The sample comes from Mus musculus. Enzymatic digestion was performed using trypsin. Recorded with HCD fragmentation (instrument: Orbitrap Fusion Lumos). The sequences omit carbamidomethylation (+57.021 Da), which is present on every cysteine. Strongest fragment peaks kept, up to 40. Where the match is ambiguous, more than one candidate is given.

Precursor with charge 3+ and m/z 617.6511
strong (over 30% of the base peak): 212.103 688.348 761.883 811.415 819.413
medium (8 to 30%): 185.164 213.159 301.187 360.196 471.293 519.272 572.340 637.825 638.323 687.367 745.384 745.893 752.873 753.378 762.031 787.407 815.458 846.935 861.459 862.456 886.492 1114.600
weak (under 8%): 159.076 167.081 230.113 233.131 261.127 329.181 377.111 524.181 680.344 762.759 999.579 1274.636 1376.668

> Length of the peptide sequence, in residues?
Peptide length = 17 residues.

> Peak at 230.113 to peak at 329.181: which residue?
The gap comes to 99.068. The residue that fits is valine (V), residue mass 99.068.

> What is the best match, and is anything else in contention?
GTAVFTCDIAKDTPNIK
Posterior probability: 0.99

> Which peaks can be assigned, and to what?
y4+ (471.293) | y5+ (572.340) | y6+ (687.367) | y7+ (815.458) | y8+ (886.492) | y9+ (999.579) | y10+ (1114.600) | y11+ (1274.636) | y11++ (637.825) | y12++ (688.348) | y13++ (761.883) | y14++ (811.415) | y15++ (846.935) | b2+ (159.076) | b3+ (230.113) | b4+ (329.181) | y13-H2O++ (752.873) | y13-NH3++ (753.378) | b3-H2O+ (212.103) | a4+ (301.187) | int(TCD) (377.111) | int(FTCD) (524.181) | y11++ isotope (638.323)

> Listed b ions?
b2, b3 and b4.

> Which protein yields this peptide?
Titin (Ttn, A2ASS6), residues 13110 to 13126.